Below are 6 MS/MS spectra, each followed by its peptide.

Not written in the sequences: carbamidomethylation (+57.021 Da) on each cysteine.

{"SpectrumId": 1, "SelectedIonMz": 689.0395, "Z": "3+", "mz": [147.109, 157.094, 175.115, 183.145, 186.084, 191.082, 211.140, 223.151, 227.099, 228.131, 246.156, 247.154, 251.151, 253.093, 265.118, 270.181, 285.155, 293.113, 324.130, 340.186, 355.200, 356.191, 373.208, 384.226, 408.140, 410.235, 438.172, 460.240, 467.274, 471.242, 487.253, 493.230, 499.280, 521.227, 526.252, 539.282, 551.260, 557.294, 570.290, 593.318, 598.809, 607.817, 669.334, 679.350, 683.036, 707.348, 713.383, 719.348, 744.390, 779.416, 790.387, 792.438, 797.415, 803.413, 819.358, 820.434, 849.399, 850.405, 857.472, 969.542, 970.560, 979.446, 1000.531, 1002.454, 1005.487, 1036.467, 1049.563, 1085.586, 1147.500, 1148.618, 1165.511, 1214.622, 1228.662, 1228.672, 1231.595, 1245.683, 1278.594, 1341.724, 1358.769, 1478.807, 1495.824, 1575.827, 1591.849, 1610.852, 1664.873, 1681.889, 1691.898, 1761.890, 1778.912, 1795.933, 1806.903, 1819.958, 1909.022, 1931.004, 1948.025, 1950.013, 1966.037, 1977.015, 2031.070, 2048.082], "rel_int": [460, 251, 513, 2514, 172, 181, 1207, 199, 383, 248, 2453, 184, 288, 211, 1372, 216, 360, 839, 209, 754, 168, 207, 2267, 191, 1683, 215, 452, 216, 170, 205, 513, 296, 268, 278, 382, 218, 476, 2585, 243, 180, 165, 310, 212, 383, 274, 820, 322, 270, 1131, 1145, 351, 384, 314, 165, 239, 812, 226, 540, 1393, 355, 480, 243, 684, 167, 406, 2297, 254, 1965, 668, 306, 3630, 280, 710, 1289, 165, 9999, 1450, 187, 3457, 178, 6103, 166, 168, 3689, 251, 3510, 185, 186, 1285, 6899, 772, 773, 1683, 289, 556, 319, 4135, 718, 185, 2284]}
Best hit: VGINADHLPVNRPHAVEAR
Confidence in the match: very strong
Modified residues: none; Formula: C89H145N31O26; Mass error: -0.5 ppm; Source protein: Catalase (bca2, A0ABY3YYN6)
Marked peaks: 246.156 [y2]; 251.151 [internal-HL]; 253.093 [internal-DH]; 270.181 [b3]; 285.155 [internal-GIN]; 324.130 [internal-ADH]; 356.191 [internal-GINA]; 384.226 [b4]; 438.172 [internal-NADH]; 467.274 [internal-PVNR]; 557.294 [b11-NH3^2]; 570.290 [b6]; 679.350 [a7]; 683.036 [prec-H2O^3]; 707.348 [b7]; 779.416 [y7]; 792.438 [a8]; 797.415 [y14-NH3^2]; 803.413 [b8-NH3]; 820.434 [b8]; 1049.563 [y9]; 1228.662 [y11-NH3]; 1245.683 [y11]; 1358.769 [y12]; 1478.807 [y13-NH3]; 1495.824 [y13]; 1591.849 [b15]; 1610.852 [y14]; 1664.873 [y15-NH3]; 1681.889 [y15]; 1778.912 [y16-NH3]; 1795.933 [y16]; 1819.958 [b17]; 1909.022 [y17]; 1948.025 [y18-H2O]; 1966.037 [y18]

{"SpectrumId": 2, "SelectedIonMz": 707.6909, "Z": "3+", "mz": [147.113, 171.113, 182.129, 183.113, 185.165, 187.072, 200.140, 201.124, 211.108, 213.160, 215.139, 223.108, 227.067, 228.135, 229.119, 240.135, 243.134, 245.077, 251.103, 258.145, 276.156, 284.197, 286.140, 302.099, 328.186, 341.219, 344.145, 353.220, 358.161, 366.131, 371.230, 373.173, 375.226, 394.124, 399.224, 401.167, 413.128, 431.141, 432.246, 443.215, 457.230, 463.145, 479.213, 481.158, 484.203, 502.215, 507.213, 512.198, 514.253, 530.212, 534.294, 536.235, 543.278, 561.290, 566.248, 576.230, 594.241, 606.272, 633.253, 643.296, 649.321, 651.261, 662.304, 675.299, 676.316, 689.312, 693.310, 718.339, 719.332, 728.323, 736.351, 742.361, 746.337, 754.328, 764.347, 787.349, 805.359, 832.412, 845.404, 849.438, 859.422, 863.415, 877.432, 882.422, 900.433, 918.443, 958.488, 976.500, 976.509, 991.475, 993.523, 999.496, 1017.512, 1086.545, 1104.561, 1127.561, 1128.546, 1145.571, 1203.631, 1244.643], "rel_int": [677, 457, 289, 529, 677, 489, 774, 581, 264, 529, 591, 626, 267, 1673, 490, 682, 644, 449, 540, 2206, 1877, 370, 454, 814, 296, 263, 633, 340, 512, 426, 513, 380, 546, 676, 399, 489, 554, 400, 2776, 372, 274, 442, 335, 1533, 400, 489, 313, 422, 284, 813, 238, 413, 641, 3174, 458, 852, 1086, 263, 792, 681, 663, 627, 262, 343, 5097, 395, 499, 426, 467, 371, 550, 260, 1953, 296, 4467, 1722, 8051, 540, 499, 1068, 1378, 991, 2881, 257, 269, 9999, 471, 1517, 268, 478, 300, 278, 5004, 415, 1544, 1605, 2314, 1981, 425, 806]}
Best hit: LGISYDDIVQVLEDEGVEK
Confidence in the match: very strong
Modified residues: none; Formula: C93H149N21O35; Mass error: -0.8 ppm; Source protein: Transaldolase (tal2, A0ABY3ZE15)
Marked peaks: 147.113 [y1]; 171.113 [b2]; 183.113 [internal-IS-H2O]; 185.165 [internal-IV-CO]; 187.072 [internal-EG]; 200.140 [internal-VQ-CO]; 201.124 [internal-IS]; 213.160 [internal-IV]; 215.139 [internal-LE-CO]; 223.108 [internal-SY-CO]; 227.067 [internal-ED-H2O]; 228.135 [internal-VQ]; 229.119 [internal-DI]; 243.134 [internal-LE]; 245.077 [internal-ED]; 251.103 [internal-SY]; 258.145 [y2-H2O]; 276.156 [y2]; 284.197 [b3]; 286.140 [internal-EGV]; 302.099 [internal-DEG]; 328.186 [internal-DIV]; 341.219 [internal-IVQ]; 344.145 [internal-DDI]; 353.220 [b4-H2O]; 358.161 [internal-LED]; 366.131 [internal-SYD]; 371.230 [b4]; 375.226 [y3]; 394.124 [internal-YDD]; 401.167 [internal-DEGV]; 431.141 [internal-EDEG]; 432.246 [y4]; 443.215 [internal-DDIV]; 457.230 [internal-VLED]; 479.213 [internal-ISYD]; 481.158 [internal-SYDD]; 507.213 [internal-YDDI]; 534.294 [b5]; 543.278 [y5-H2O]; 561.290 [y5]; 649.321 [b6]; 676.316 [y6]; 736.351 [a7]; 746.337 [b7-H2O]; 764.347 [b7]; 787.349 [y7-H2O]; 805.359 [y7]; 849.438 [a8]; 859.422 [b8-H2O]; 877.432 [b8]; 900.433 [y8-H2O]; 918.443 [y8]; 958.488 [b9-H2O]; 976.500 [b9]; 999.496 [y9-H2O]; 1017.512 [y9]; 1086.545 [b10-H2O]; 1104.561 [b10]; 1127.561 [y10-H2O]; 1128.546 [y10-NH3]; 1145.571 [y10]; 1203.631 [b11]; 1244.643 [y11]

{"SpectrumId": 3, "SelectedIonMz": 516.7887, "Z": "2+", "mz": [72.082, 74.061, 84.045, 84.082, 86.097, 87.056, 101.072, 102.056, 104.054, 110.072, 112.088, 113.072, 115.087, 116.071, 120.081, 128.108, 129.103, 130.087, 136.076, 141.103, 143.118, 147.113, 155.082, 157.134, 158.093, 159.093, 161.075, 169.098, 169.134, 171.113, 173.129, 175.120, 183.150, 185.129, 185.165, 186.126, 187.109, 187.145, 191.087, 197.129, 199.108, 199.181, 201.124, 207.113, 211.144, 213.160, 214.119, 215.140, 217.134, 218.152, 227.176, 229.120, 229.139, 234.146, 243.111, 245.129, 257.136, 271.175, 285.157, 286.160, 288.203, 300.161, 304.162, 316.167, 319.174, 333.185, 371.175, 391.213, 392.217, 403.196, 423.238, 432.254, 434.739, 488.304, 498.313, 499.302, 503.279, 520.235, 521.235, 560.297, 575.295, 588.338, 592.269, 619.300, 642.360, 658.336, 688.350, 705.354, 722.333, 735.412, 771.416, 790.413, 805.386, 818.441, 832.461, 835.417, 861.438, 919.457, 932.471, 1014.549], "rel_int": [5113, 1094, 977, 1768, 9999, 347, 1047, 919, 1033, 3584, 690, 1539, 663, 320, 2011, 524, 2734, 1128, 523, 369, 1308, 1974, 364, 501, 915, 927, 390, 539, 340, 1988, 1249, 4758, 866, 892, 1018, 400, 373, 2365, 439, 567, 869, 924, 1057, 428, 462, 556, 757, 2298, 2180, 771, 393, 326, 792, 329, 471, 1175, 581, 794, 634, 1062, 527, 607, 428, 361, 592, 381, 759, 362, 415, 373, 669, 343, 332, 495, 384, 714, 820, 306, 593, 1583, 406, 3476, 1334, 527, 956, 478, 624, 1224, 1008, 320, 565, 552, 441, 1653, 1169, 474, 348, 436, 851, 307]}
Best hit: TLLLASDSGR
Confidence in the match: very strong
Modified residues: none; Formula: C43H77N13O16; Mass error: +1.7 ppm; Source protein: Glycine betaine transport ATP-binding protein OpuAA (opuAA3, A0ABY3ZD69)
Marked peaks: 74.061 [a1]; 86.097 [Imm-L/I]; 112.088 [Imm-R-NH3]; 158.093 [y1-NH3]; 175.120 [y1]; 187.145 [a2]; 197.129 [b2-H2O]; 215.140 [b2]; 319.174 [y3]; 521.235 [y5]; 592.269 [y6]; 705.354 [y7]; 818.441 [y8]

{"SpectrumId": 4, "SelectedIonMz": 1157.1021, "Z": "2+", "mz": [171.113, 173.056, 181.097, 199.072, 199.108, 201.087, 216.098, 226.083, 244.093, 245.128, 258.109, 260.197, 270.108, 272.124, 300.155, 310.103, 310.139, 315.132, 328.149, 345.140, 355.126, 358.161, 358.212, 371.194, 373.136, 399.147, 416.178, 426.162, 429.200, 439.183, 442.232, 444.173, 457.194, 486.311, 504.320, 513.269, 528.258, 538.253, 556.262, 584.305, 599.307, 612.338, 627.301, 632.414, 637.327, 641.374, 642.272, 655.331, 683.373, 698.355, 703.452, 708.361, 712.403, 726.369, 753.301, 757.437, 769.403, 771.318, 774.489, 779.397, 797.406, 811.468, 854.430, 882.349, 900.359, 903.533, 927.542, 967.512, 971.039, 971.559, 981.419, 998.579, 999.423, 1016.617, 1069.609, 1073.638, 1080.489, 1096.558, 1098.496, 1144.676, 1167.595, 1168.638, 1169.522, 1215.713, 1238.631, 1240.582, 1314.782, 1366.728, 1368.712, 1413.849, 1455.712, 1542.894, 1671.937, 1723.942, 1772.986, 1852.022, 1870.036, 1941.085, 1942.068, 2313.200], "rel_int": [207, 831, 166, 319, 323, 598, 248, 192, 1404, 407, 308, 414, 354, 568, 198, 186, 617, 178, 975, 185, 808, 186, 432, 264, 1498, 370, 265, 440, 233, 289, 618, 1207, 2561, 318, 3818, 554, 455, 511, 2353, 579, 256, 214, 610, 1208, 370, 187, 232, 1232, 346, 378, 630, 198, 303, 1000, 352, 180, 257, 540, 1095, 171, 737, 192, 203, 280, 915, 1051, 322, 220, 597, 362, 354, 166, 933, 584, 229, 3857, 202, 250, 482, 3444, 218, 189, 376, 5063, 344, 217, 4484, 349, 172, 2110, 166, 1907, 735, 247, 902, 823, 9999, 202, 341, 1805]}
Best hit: DGAEAPTEEVVAAGLEAAKPFIK
Confidence in the match: very strong
Modified residues: none; Formula: C103H165N25O35; Mass error: -0.1 ppm; Source protein: Polyribonucleotide nucleotidyltransferase (pnp, A0ABY3YWZ8)
Marked peaks: 171.113 [internal-VA]; 173.056 [b2]; 181.097 [internal-PT-H2O]; 199.108 [internal-PT]; 201.087 [internal-AE]; 216.098 [a3]; 226.083 [b3-H2O]; 244.093 [b3]; 245.128 [internal-PF]; 258.109 [internal-GAE]; 260.197 [y2]; 272.124 [internal-AEA]; 300.155 [internal-GLE]; 310.139 [internal-PTE-H2O]; 328.149 [internal-PTE]; 345.140 [a4]; 355.126 [b4-H2O]; 358.161 [internal-EEV]; 358.212 [internal-PFI]; 371.194 [internal-AGLE]; 373.136 [b4]; 416.178 [a5]; 426.162 [b5-H2O]; 444.173 [b5]; 457.194 [internal-PTEE]; 486.311 [y4-H2O]; 504.320 [y4]; 556.262 [internal-PTEEV]; 632.414 [y5]; 642.272 [b7]; 655.331 [internal-PTEEVV]; 703.452 [y6]; 753.301 [b8-H2O]; 771.318 [b8]; 774.489 [y7]; 882.349 [b9-H2O]; 900.359 [b9]; 903.533 [y8]; 971.039 [y19^2]; 981.419 [b10-H2O]; 999.423 [b10]; 1016.617 [y9]; 1073.638 [y10]; 1080.489 [b11-H2O]; 1098.496 [b11]; 1144.676 [y11]; 1215.713 [y12]; 1240.582 [b13]; 1314.782 [y13]; 1413.849 [y14]; 1542.894 [y15]; 1671.937 [y16]; 1772.986 [y17]; 1852.022 [y18-H2O]; 1870.036 [y18]; 1941.085 [y19]; 2313.200 [prec]

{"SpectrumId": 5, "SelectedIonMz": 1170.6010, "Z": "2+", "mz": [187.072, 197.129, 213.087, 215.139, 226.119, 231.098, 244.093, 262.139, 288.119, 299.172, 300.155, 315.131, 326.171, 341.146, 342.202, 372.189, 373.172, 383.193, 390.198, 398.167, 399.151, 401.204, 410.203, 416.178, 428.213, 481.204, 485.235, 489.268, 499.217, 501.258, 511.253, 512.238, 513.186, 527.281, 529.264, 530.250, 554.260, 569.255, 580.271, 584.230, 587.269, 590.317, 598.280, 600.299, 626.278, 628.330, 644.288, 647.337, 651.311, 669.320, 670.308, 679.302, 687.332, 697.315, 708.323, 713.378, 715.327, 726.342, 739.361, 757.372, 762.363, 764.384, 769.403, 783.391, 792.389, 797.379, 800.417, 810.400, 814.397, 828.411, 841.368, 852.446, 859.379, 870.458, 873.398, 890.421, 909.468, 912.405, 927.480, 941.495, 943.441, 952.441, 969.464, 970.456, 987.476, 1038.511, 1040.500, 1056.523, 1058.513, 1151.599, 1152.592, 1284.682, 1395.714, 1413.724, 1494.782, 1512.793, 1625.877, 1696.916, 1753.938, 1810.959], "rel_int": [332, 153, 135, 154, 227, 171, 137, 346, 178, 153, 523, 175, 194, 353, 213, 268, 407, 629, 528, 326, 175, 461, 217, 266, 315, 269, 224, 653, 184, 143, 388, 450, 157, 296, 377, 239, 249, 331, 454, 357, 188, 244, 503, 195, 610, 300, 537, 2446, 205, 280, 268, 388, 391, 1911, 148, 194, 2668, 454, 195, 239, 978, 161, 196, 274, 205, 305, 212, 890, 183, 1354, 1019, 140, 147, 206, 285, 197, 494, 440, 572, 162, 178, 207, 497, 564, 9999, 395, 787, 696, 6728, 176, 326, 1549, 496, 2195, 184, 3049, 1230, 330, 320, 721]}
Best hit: DALTEGGAIVELIAPQDGTVQDK
Confidence in the match: very strong
Modified residues: none; Formula: C100H166N26O38; Mass error: +0.8 ppm; Source protein: Catalase (katE, A0ABY3ZCM1)
Marked peaks: 187.072 [b2]; 197.129 [internal-LT-H2O]; 213.087 [internal-TE-H2O]; 215.139 [internal-LT]; 226.119 [internal-PQ]; 231.098 [internal-TE]; 244.093 [internal-QD]; 262.139 [y2]; 288.119 [internal-TEG]; 299.172 [internal-GGAI]; 300.155 [b3]; 315.131 [internal-EGGA]; 341.146 [internal-PQD]; 342.202 [internal-IVE]; 372.189 [y3-H2O]; 373.172 [y3-NH3]; 383.193 [b4-H2O]; 390.198 [y3]; 398.167 [internal-PQDG]; 401.204 [b4]; 489.268 [y4]; 499.217 [internal-PQDGT]; 512.238 [b5-H2O]; 530.250 [b5]; 569.255 [b6-H2O]; 587.269 [b6]; 590.317 [y5]; 598.280 [internal-PQDGTV]; 626.278 [b7-H2O]; 644.288 [b7]; 647.337 [y6]; 687.332 [a8]; 697.315 [b8-H2O]; 715.327 [b8]; 762.363 [y7]; 800.417 [a9]; 810.400 [b9-H2O]; 828.411 [b9]; 873.398 [y8-NH3]; 890.421 [y8]; 909.468 [b10-H2O]; 927.480 [b10]; 969.464 [y9-H2O]; 970.456 [y9-NH3]; 987.476 [y9]; 1038.511 [b11-H2O]; 1040.500 [y10-H2O]; 1056.523 [b11]; 1058.513 [y10]; 1151.599 [b12-H2O]; 1284.682 [y12]; 1395.714 [y13-H2O]; 1413.724 [y13]; 1494.782 [y14-H2O]; 1512.793 [y14]; 1625.877 [y15]; 1696.916 [y16]; 1753.938 [y17]; 1810.959 [y18]

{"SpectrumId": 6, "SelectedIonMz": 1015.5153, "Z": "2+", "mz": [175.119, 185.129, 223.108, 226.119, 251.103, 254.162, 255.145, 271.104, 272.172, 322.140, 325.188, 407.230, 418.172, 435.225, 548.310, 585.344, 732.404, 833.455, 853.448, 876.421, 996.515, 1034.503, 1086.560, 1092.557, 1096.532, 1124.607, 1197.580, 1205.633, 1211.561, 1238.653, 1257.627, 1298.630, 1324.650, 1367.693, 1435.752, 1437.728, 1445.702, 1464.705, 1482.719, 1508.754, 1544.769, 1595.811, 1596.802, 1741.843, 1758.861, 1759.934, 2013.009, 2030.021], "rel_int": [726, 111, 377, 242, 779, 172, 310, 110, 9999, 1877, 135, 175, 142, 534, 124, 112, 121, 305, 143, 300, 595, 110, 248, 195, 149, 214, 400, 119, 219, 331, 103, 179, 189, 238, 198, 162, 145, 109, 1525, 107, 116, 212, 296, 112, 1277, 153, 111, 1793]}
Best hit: SYALLDENKYTFVVDPR
Confidence in the match: very strong
Modified residues: none; Formula: C93H140N22O29; Mass error: +0.2 ppm; Source protein: Large ribosomal subunit protein uL23 (rplW, A0ABY3Z422)
Marked peaks: 175.119 [y1]; 185.129 [internal-AL]; 223.108 [a2]; 251.103 [b2]; 254.162 [y2-H2O]; 255.145 [y2-NH3]; 272.172 [y2]; 322.140 [b3]; 407.230 [a4]; 435.225 [b4]; 548.310 [b5]; 585.344 [y5]; 732.404 [y6]; 833.455 [y7]; 996.515 [y8]; 1124.607 [y9]; 1197.580 [b10]; 1238.653 [y10]; 1298.630 [b11]; 1367.693 [y11]; 1445.702 [b12]; 1464.705 [y12-H2O]; 1482.719 [y12]; 1544.769 [b13]; 1595.811 [y13]; 1596.802 [y13 13C]; 1741.843 [b15-NH3]; 1758.861 [b15]; 2030.021 [prec]

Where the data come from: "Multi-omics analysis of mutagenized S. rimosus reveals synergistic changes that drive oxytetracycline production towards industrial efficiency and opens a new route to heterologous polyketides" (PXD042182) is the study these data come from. The sample analysed here came from Streptomyces rimosus subsp. rimosus. Glass-bead lysis in ammonium bicarbonate, trifluoroethanol, DTT/iodoacetamide, trypsin digestion, SepPak cleanup; nanoLC C18 67 min gradient on Q Exactive Plus, data-dependent top 10 HCD; MaxQuant label-free quantification. The proteins had been digested by trypsin. Multiply charged fragments may be listed at their singly charged m/z, since the data were charge-deconvoluted.